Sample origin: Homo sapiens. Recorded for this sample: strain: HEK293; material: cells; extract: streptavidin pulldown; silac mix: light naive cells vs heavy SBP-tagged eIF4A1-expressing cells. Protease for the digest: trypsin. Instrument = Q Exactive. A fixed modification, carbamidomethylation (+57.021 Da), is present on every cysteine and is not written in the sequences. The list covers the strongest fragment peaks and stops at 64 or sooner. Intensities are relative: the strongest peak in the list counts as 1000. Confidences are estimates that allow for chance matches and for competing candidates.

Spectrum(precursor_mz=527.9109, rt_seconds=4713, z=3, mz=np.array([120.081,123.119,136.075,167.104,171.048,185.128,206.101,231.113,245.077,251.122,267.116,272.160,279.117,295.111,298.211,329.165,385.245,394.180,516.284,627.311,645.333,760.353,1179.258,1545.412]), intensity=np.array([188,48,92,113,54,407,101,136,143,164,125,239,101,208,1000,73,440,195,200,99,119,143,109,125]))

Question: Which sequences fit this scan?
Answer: M(ox)FVLDEADEMLSR(+10)
Match confidence: 99%

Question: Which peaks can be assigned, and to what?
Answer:
120.081  imm. F
185.128  y1
231.113  b2-CH4SO
245.077  int(DE)
267.116  a2
272.160  y2
295.111  b2
385.245  y3
394.180  b3
516.284  y4
627.311  y5-H2O
645.333  y5
760.353  y6